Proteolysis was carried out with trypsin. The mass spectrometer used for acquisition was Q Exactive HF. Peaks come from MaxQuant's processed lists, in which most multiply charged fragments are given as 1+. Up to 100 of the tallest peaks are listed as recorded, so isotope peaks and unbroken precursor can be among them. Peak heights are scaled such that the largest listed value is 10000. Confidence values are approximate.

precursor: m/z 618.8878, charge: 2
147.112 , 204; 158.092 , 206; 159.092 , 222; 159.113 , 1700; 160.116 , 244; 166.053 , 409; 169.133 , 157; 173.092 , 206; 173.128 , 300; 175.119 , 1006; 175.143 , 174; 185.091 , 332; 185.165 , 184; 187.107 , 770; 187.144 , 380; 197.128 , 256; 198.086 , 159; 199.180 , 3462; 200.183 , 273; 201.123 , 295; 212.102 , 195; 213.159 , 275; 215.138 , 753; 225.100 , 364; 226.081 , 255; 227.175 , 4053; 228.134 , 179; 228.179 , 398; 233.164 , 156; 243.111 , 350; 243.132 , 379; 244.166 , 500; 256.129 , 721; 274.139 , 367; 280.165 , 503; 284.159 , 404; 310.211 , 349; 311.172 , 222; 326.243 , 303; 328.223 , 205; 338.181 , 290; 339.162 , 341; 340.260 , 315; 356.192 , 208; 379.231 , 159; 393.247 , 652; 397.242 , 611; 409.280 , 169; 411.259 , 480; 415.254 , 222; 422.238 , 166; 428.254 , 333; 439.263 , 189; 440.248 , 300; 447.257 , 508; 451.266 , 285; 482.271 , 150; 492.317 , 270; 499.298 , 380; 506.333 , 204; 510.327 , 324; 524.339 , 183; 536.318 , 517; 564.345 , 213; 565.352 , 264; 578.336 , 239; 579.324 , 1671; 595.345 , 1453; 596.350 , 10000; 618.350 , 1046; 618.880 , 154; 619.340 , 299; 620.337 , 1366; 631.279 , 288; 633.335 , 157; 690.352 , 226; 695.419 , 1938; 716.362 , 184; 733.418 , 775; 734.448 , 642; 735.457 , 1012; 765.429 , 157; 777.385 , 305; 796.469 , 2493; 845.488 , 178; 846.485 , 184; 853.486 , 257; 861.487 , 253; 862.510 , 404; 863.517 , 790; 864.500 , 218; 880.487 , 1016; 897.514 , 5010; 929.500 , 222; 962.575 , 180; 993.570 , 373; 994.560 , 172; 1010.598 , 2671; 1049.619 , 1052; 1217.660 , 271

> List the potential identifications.
ILITTVPPNLR
Reliability: confident

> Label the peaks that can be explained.
596.350 y5
897.514 y8
227.175 b2
199.180 a2
1010.598 y9
796.469 y7
695.419 y6
579.324 y5-NH3
880.487 y8-NH3
175.119 y1
215.138 int. IT
228.179 b2 13C
187.144 int. IT-CO
499.298 y4
993.570 y9-NH3
310.211 int. LIT-H2O
340.260 b3
173.128 int. TV-CO
201.123 int. TV
200.183 a2 13C
197.128 int. VP
415.254 int. ITTV
158.092 y1-NH3
328.223 int. LIT
212.102 int. PN
524.339 b5-H2O
228.134 int. NL
422.238 int. PPNL
169.133 int. VP-CO
482.271 y4-NH3

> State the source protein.
Interleukin enhancer-binding factor 2 (ILF2, Q12905), residues 175 to 185.

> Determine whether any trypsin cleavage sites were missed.
None were missed.

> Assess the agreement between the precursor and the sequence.
Calculated m/z 618.8874 implies an error of +0.7 ppm.